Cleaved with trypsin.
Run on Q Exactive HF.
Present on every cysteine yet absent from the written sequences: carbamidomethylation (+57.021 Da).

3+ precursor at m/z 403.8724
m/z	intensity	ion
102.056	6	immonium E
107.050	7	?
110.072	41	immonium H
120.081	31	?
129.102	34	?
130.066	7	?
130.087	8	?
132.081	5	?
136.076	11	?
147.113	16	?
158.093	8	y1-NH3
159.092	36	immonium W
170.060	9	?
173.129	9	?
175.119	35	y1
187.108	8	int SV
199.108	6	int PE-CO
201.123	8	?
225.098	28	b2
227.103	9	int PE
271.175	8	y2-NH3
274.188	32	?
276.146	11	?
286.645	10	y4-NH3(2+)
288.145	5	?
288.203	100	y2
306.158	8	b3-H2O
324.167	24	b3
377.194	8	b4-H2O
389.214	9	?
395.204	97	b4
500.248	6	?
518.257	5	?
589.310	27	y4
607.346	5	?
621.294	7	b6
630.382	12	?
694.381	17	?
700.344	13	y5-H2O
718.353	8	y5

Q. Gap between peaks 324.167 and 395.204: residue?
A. Gap: 71.037 | Match: alanine (A) | Residue mass: 71.037

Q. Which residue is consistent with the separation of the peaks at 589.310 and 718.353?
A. The spacing of 129.043 matches glutamate (E), whose residue mass is 129.043.

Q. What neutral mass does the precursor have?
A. That works out to 1208.595 Da: (m/z − 1.00728) × 3.

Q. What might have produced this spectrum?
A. HSVAPEWDLR (confidence 0.99)

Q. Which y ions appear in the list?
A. y1, y2, y4 and y5.